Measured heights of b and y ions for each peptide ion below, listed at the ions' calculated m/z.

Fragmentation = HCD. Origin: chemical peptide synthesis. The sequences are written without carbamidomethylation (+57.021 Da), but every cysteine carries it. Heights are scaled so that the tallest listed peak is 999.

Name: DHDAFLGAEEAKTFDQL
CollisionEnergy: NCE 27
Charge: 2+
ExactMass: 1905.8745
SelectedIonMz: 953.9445
mass/charge & Intensity & assignment \\
132.102 & 29 & y1+ \\
253.093 & 849 & b2+ \\
260.160 & 132 & y2+ \\
368.120 & 716 & b3+ \\
375.187 & 76 & y3+ \\
439.157 & 897 & b4+ \\
522.256 & 40 & y4+ \\
586.226 & 999 & b5+ \\
623.304 & 136 & y5+ \\
693.320 & 51 & b13++ \\
699.310 & 782 & b6+ \\
751.398 & 236 & y6+ \\
756.331 & 243 & b7+ \\
766.854 & 74 & b14++ \\
822.436 & 433 & y7+ \\
824.368 & 268 & b15++ \\
827.368 & 267 & b8+ \\
888.397 & 218 & b16++ \\
896.431 & 75 & y16++ \\
951.478 & 132 & y8+ \\
956.411 & 187 & b9+ \\
1080.521 & 158 & y9+ \\
1085.453 & 165 & b10+ \\
1151.558 & 120 & y10+ \\
1156.491 & 257 & b11+ \\
1208.579 & 835 & y11+ \\
1284.585 & 132 & b12+ \\
1321.663 & 410 & y12+ \\
1468.732 & 215 & y13+ \\
1532.702 & 70 & b14+ \\
1539.769 & 130 & y14+ \\
1647.729 & 82 & b15+ \\
1654.796 & 144 & y15+ \\
$$$$

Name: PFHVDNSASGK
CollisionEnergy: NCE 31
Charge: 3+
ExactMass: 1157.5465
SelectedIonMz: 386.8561
mass/charge & Intensity & assignment \\
146.087 & 13 & y3++ \\
147.113 & 310 & y1+ \\
181.605 & 8 & y4++ \\
191.597 & 110 & b3++ \\
204.134 & 465 & y2+ \\
225.121 & 24 & y5++ \\
241.132 & 29 & b4++ \\
245.128 & 37 & b2+ \\
291.166 & 999 & y3+ \\
298.645 & 673 & b5++ \\
355.666 & 201 & b6++ \\
362.203 & 511 & y4+ \\
382.187 & 896 & b3+ \\
399.182 & 89 & b7++ \\
434.701 & 13 & b8++ \\
449.235 & 401 & y5+ \\
457.720 & 171 & y9++ \\
478.217 & 12 & b9++ \\
481.256 & 112 & b4+ \\
531.254 & 105 & y10++ \\
563.278 & 228 & y6+ \\
596.283 & 157 & b5+ \\
678.305 & 240 & y7+ \\
710.326 & 120 & b6+ \\
777.374 & 170 & y8+ \\
797.358 & 78 & b7+ \\
868.395 & 16 & b8+ \\
$$$$

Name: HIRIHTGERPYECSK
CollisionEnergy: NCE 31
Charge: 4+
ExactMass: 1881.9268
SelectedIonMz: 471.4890
mass/charge & Intensity & assignment \\
147.113 & 304 & y1+ \\
204.129 & 167 & b3++ \\
234.145 & 84 & y2+ \\
251.150 & 129 & b2+ \\
367.541 & 143 & b9+++ \\
392.171 & 102 & y6++ \\
394.175 & 66 & y3+ \\
472.757 & 44 & b8++ \\
497.260 & 173 & b12+++ \\
523.218 & 88 & y4+ \\
544.935 & 293 & y13+++ \\
550.604 & 159 & b13+++ \\
563.253 & 152 & y9++ \\
579.614 & 149 & b14+++ \\
582.630 & 999 & y14+++ \\
613.777 & 282 & y10++ \\
680.865 & 35 & b11++ \\
682.307 & 28 & y11++ \\
738.849 & 28 & y12++ \\
745.387 & 160 & b12++ \\
783.334 & 108 & y6+ \\
825.402 & 46 & b13++ \\
$$$$

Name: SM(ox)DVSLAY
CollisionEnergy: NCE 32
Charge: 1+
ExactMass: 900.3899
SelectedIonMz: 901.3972
mass/charge & Intensity & assignment \\
182.081 & 19 & y1+ \\
235.075 & 398 & b2+ \\
253.118 & 115 & y2+ \\
350.102 & 999 & b3+ \\
366.202 & 5 & y3+ \\
449.170 & 152 & b4+ \\
453.234 & 10 & y4+ \\
536.202 & 75 & b5+ \\
649.286 & 20 & b6+ \\
720.323 & 12 & b7+ \\
$$$$

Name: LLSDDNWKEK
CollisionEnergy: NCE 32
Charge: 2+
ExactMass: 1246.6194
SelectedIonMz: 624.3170
mass/charge & Intensity & assignment \\
147.113 & 140 & y1+ \\
227.175 & 330 & b2+ \\
276.155 & 87 & y2+ \\
314.207 & 39 & b3+ \\
404.250 & 149 & y3+ \\
410.203 & 37 & y6++ \\
429.234 & 13 & b4+ \\
467.717 & 37 & y7++ \\
511.233 & 284 & y8++ \\
544.261 & 11 & b5+ \\
567.775 & 229 & y9++ \\
590.330 & 70 & y4+ \\
704.373 & 124 & y5+ \\
819.400 & 140 & y6+ \\
844.384 & 17 & b7+ \\
934.427 & 155 & y7+ \\
1021.458 & 999 & y8+ \\
1101.521 & 12 & b9+ \\
1134.543 & 114 & y9+ \\
$$$$

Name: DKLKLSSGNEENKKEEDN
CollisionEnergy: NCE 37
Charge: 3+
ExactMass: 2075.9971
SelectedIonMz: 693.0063
mass/charge & Intensity & assignment \\
133.061 & 655 & y1+ \\
244.129 & 999 & b2+ \\
248.088 & 260 & y2+ \\
357.213 & 929 & b3+ \\
377.130 & 51 & y3+ \\
438.707 & 78 & y7++ \\
472.264 & 75 & b9++ \\
485.308 & 141 & b4+ \\
503.228 & 66 & y8++ \\
506.173 & 52 & y4+ \\
536.785 & 66 & b10++ \\
567.749 & 44 & y9++ \\
598.392 & 215 & b5+ \\
601.307 & 51 & b11++ \\
624.771 & 76 & y10++ \\
634.268 & 384 & y5+ \\
653.281 & 105 & y11++ \\
685.424 & 77 & b6+ \\
696.797 & 119 & y12++ \\
740.313 & 339 & y13++ \\
762.363 & 198 & y6+ \\
796.855 & 376 & y14++ \\
829.478 & 123 & b8+ \\
860.903 & 430 & y15++ \\
876.406 & 249 & y7+ \\
915.466 & 54 & b16++ \\
917.445 & 134 & y16++ \\
943.521 & 118 & b9+ \\
1005.448 & 129 & y8+ \\
1072.563 & 82 & b10+ \\
1134.491 & 57 & y9+ \\
1201.606 & 50 & b11+ \\
$$$$

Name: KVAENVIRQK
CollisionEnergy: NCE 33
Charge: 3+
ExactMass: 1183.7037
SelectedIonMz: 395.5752
mass/charge & Intensity & assignment \\
147.113 & 416 & y1+ \\
216.140 & 55 & y3++ \\
275.171 & 71 & y2+ \\
299.208 & 45 & b3+ \\
322.216 & 51 & y5++ \\
379.238 & 108 & y6++ \\
428.250 & 55 & b4+ \\
431.272 & 419 & y3+ \\
443.759 & 63 & y7++ \\
479.277 & 261 & y8++ \\
528.812 & 112 & y9++ \\
542.293 & 81 & b5+ \\
544.357 & 999 & y4+ \\
641.362 & 58 & b6+ \\
643.425 & 290 & y5+ \\
757.468 & 507 & y6+ \\
886.510 & 227 & y7+ \\
957.548 & 198 & y8+ \\
$$$$

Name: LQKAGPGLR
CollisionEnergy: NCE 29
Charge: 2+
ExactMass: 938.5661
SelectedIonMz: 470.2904
mass/charge & Intensity & assignment \\
175.119 & 66 & y1+ \\
242.150 & 372 & b2+ \\
288.203 & 5 & y2+ \\
349.719 & 396 & y7++ \\
370.245 & 23 & b3+ \\
413.748 & 101 & y8++ \\
441.282 & 96 & b4+ \\
442.277 & 106 & y4+ \\
498.303 & 7 & b5+ \\
499.299 & 425 & y5+ \\
570.336 & 776 & y6+ \\
698.431 & 999 & y7+ \\
826.489 & 33 & y8+ \\
$$$$

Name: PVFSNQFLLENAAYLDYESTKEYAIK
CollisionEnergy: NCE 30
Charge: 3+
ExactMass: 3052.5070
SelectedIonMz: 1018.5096
mass/charge & Intensity & assignment \\
147.113 & 526 & y1+ \\
197.128 & 999 & b2+ \\
260.197 & 348 & y2+ \\
344.197 & 371 & b3+ \\
494.297 & 226 & y4+ \\
623.340 & 345 & y5+ \\
673.330 & 473 & b6+ \\
673.827 & 184 & y11++ \\
751.435 & 123 & y6+ \\
811.901 & 116 & y13++ \\
820.399 & 375 & b7+ \\
852.483 & 139 & y7+ \\
882.938 & 147 & y15++ \\
933.483 & 732 & b8+ \\
939.515 & 607 & y8+ \\
1004.481 & 139 & y17++ \\
1046.567 & 158 & b9+ \\
1068.557 & 411 & y9+ \\
1231.620 & 420 & y10+ \\
1346.647 & 651 & y11+ \\
1459.731 & 504 & y12+ \\
$$$$

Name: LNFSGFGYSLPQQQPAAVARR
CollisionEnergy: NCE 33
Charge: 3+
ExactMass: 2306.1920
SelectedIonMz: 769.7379
mass/charge & Intensity & assignment \\
175.119 & 231 & y1+ \\
228.134 & 938 & b2+ \\
286.685 & 10 & y5++ \\
331.220 & 12 & y2+ \\
370.730 & 66 & y7++ \\
375.203 & 140 & b3+ \\
402.257 & 20 & y3+ \\
434.759 & 18 & y8++ \\
462.235 & 20 & b4+ \\
498.789 & 40 & y9++ \\
501.326 & 16 & y4+ \\
519.256 & 33 & b5+ \\
562.818 & 28 & y10++ \\
572.363 & 19 & y5+ \\
611.344 & 743 & y11++ \\
643.400 & 16 & y6+ \\
666.325 & 22 & b6+ \\
667.886 & 187 & y12++ \\
711.402 & 400 & y13++ \\
740.453 & 135 & y7+ \\
792.934 & 262 & y14++ \\
821.445 & 999 & y15++ \\
868.511 & 36 & y8+ \\
894.979 & 356 & y16++ \\
923.490 & 850 & y17++ \\
967.006 & 978 & y18++ \\
996.570 & 27 & y9+ \\
1040.540 & 625 & y19++ \\
1097.561 & 130 & y20++ \\
1124.628 & 15 & y10+ \\
1221.681 & 117 & y11+ \\
1334.765 & 10 & y12+ \\
1421.797 & 12 & y13+ \\
1905.949 & 8 & b18+ \\
$$$$

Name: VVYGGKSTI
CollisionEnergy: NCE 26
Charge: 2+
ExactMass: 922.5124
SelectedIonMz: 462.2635
mass/charge & Intensity & assignment \\
132.102 & 22 & y1+ \\
199.144 & 465 & b2+ \\
233.150 & 4 & y2+ \\
362.207 & 17 & b3+ \\
363.195 & 179 & y7++ \\
412.729 & 26 & y8++ \\
419.229 & 5 & b4+ \\
448.277 & 14 & y4+ \\
505.298 & 59 & y5+ \\
562.320 & 250 & y6+ \\
604.345 & 2 & b6+ \\
691.377 & 4 & b7+ \\
725.383 & 999 & y7+ \\
792.425 & 12 & b8+ \\
824.451 & 57 & y8+ \\
$$$$